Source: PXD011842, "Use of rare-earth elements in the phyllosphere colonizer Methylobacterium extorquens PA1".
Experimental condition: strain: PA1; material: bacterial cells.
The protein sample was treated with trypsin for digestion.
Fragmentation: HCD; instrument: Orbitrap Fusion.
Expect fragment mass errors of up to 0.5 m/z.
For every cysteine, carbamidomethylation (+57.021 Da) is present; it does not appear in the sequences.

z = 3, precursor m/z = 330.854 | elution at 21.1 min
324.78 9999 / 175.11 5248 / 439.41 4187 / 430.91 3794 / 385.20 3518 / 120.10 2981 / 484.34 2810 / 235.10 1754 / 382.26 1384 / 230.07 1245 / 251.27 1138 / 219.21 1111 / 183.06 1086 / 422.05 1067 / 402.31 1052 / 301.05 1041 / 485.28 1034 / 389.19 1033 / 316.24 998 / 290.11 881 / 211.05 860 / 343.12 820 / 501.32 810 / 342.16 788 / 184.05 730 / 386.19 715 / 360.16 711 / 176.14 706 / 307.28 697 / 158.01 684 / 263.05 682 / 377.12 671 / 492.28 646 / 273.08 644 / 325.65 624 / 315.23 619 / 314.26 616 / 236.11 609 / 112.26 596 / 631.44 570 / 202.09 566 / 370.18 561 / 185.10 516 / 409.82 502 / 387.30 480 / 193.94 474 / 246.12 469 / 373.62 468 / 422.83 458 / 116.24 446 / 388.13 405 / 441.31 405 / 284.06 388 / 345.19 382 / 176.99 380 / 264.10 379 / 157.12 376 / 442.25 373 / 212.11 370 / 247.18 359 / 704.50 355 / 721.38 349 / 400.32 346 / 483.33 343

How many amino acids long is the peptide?
Residue count: 8.

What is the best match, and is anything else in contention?
LNDFVARR [99%]

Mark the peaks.
175.11 is y1 | 402.31 is y3 | 501.32 is y4 | 251.27 is y4(2+) | 324.78 is y5(2+) | 382.26 is y6(2+) | 439.41 is y7(2+) | 343.12 is b3 | 385.20 is y3-NH3 | 484.34 is y4-NH3 | 211.05 is b2-NH3 | 315.23 is a3 | 120.10 is immonium F | 386.19 is y3-NH3 iso1 | 485.28 is y4-NH3 iso1

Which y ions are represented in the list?
y1, y3, y4, y5, y6 and y7.

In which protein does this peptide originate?
ATP synthase subunit b 1 (atpF1, A9VYW7), residues 94 to 101.

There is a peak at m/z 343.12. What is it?
At m/z 343.12: b3, corresponding to the first 3 residues (LND), charge 1+.

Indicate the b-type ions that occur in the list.
b3.